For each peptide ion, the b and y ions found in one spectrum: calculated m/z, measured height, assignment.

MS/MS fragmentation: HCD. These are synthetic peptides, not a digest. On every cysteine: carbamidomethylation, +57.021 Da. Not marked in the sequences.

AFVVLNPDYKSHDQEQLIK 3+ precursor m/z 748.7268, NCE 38
1. 147.113 [0.22] = y1
2. 219.113 [1.00] = b2
3. 260.197 [0.16] = y2
4. 318.181 [0.50] = b3
5. 373.281 [0.06] = y3
6. 417.250 [0.09] = b4
7. 501.340 [0.04] = y4
8. 549.283 [0.02] = y9^2
9. 613.330 [0.01] = y10^2
10. 630.382 [0.05] = y5
11. 694.862 [0.09] = y11^2
12. 741.429 [0.02] = b7
13. 758.441 [0.08] = y6
14. 800.902 [0.17] = y13^2
15. 857.923 [0.05] = y14^2
16. 873.468 [0.09] = y7
17. 914.465 [0.04] = y15^2
18. 964.000 [0.02] = y16^2
19. 1010.527 [0.08] = y8
20. 1097.559 [0.17] = y9
21. 1225.654 [0.04] = y10
22. 1388.717 [0.02] = y11

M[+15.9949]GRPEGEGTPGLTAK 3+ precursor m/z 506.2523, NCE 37
1. 147.113 [0.17] = y1
2. 218.150 [0.13] = y2
3. 293.682 [0.52] = y6^2
4. 319.198 [0.25] = y3
5. 322.645 [0.02] = b6^2
6. 361.165 [0.09] = b3
7. 387.166 [0.07] = b7^2
8. 415.677 [0.05] = b8^2
9. 432.282 [0.07] = y4
10. 466.201 [0.02] = b9^2
11. 489.303 [0.33] = y5
12. 543.238 [0.01] = b11^2
13. 586.356 [1.00] = y6
14. 587.261 [0.10] = b5
15. 644.282 [0.16] = b6
16. 685.357 [0.03] = y14^2
17. 687.404 [0.04] = y7
18. 744.425 [0.09] = y8
19. 773.325 [0.14] = b7
20. 830.346 [0.29] = b8
21. 930.489 [0.02] = y10
22. 931.394 [0.07] = b9

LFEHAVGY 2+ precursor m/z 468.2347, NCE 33
1. 182.081 [1.00] = y1
2. 239.103 [0.65] = y2
3. 261.160 [0.07] = b2
4. 264.134 [0.05] = b4^2
5. 299.653 [0.03] = b5^2
6. 390.202 [0.02] = b3
7. 527.261 [0.25] = b4
8. 546.267 [0.12] = y5
9. 598.298 [0.53] = b5
10. 675.310 [0.09] = y6
11. 697.367 [0.12] = b6
12. 754.388 [0.10] = b7
13. 822.378 [0.13] = y7

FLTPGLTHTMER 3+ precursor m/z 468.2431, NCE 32
1. 175.119 [0.09] = y1
2. 261.160 [0.30] = b2
3. 304.162 [0.03] = y2
4. 337.158 [0.08] = y5^2
5. 362.207 [0.05] = b3
6. 387.682 [0.08] = y6^2
7. 435.202 [0.09] = y3
8. 444.224 [0.09] = y7^2
9. 472.735 [0.25] = y8^2
10. 521.261 [1.00] = y9^2
11. 536.250 [0.27] = y4
12. 571.785 [0.32] = y10^2
13. 673.309 [0.28] = y5
14. 774.356 [0.39] = y6
15. 887.440 [0.09] = y7
16. 944.462 [0.26] = y8
17. 1041.515 [0.08] = y9

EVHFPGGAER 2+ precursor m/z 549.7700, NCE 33
1. 175.119 [0.07] = y1
2. 293.651 [0.01] = y6^2
3. 366.177 [0.37] = b3
4. 367.185 [0.05] = y7^2
5. 435.714 [0.11] = y8^2
6. 485.249 [0.05] = y9^2
7. 489.242 [0.04] = y5
8. 513.246 [0.04] = b4
9. 586.294 [1.00] = y6
10. 733.363 [0.32] = y7
11. 870.422 [0.08] = y8
12. 969.490 [0.03] = y9

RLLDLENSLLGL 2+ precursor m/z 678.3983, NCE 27
1. 132.102 [0.07] = y1
2. 189.123 [0.24] = y2
3. 302.207 [0.25] = y3
4. 370.719 [0.02] = b6^2
5. 383.277 [0.02] = b3
6. 415.292 [0.02] = y4
7. 427.740 [0.04] = b7^2
8. 471.256 [0.41] = b8^2
9. 498.303 [0.04] = b4
10. 527.798 [0.19] = b9^2
11. 584.340 [0.13] = b10^2
12. 611.388 [0.05] = b5
13. 612.851 [0.08] = b11^2
14. 740.430 [0.10] = b6
15. 854.473 [0.09] = b7
16. 941.505 [0.41] = b8
17. 1054.589 [1.00] = b9
18. 1167.673 [0.24] = b10
19. 1224.695 [0.10] = b11

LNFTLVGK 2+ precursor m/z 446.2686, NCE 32
1. 147.113 [0.21] = y1
2. 204.134 [0.80] = y2
3. 228.134 [0.67] = b2
4. 303.203 [0.64] = y3
5. 332.705 [0.01] = y6^2
6. 375.203 [0.04] = b3
7. 416.287 [0.45] = y4
8. 476.250 [0.10] = b4
9. 517.334 [0.48] = y5
10. 664.403 [1.00] = y6
11. 778.446 [0.71] = y7

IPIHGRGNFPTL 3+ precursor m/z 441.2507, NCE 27
1. 132.102 [0.41] = y1
2. 211.144 [0.11] = b2
3. 233.150 [0.09] = y2
4. 324.228 [0.03] = b3
5. 330.202 [0.05] = y3
6. 423.241 [0.14] = b8^2
7. 461.287 [0.03] = b4
8. 496.775 [1.00] = b9^2
9. 499.762 [0.03] = y9^2
10. 545.301 [0.17] = b10^2
11. 595.825 [0.70] = b11^2
12. 604.830 [0.07] = y11^2
13. 845.474 [0.04] = b8
14. 861.458 [0.01] = y8
15. 992.542 [0.07] = b9

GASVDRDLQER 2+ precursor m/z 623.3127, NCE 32
1. 129.066 [0.10] = b2
2. 175.119 [0.59] = y1
3. 216.098 [0.15] = b3
4. 304.162 [0.07] = y2
5. 408.720 [1.00] = y6^2
6. 432.220 [0.07] = y3
7. 466.233 [0.06] = y7^2
8. 471.736 [0.02] = b9^2
9. 515.767 [0.04] = y8^2
10. 545.304 [0.56] = y4
11. 559.283 [0.06] = y9^2
12. 586.294 [0.07] = b6
13. 594.802 [0.04] = y10^2
14. 660.331 [0.20] = y5
15. 701.321 [0.49] = b7
16. 814.405 [0.14] = b8
17. 931.459 [0.02] = y7
18. 942.464 [0.21] = b9
19. 1071.506 [0.39] = b10
20. 1117.560 [0.03] = y9

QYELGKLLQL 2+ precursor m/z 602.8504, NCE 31
1. 132.102 [0.46] = y1
2. 260.160 [0.40] = y2
3. 292.129 [0.25] = b2
4. 421.172 [0.33] = b3
5. 537.303 [0.15] = b9^2
6. 614.424 [0.14] = y5
7. 671.445 [1.00] = y6
8. 784.529 [0.47] = y7
9. 913.572 [0.52] = y8
10. 1076.635 [0.14] = y9

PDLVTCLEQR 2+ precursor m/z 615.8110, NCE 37
1. 175.119 [0.23] = y1
2. 213.087 [1.00] = b2
3. 303.178 [0.12] = y2
4. 326.171 [0.54] = b3
5. 425.239 [0.03] = b4
6. 432.220 [0.05] = y3
7. 545.304 [0.10] = y4
8. 705.335 [0.20] = y5
9. 806.383 [0.80] = y6
10. 905.451 [0.40] = y7
11. 1018.535 [0.23] = y8
12. 1133.562 [0.28] = y9

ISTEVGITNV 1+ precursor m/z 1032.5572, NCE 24
1. 232.129 [0.05] = y2
2. 333.177 [0.13] = y3
3. 431.214 [0.11] = b4
4. 446.261 [0.05] = y4
5. 503.282 [0.37] = y5
6. 530.282 [0.28] = b5
7. 587.304 [0.67] = b6
8. 602.351 [0.42] = y6
9. 700.388 [1.00] = b7
10. 731.393 [0.08] = y7
11. 801.435 [0.41] = b8
12. 832.441 [0.10] = y8
13. 915.478 [0.25] = b9
14. 919.473 [0.02] = y9

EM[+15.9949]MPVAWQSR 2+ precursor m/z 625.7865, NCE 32
1. 175.119 [0.06] = y1
2. 262.151 [0.06] = y2
3. 277.085 [0.40] = b2
4. 390.210 [0.10] = y3
5. 408.126 [0.06] = b3
6. 422.227 [0.20] = y7^2
7. 487.747 [0.04] = y8^2
8. 576.289 [0.21] = y4
9. 647.326 [0.41] = y5
10. 746.394 [0.13] = y6
11. 843.447 [1.00] = y7
12. 974.488 [0.30] = y8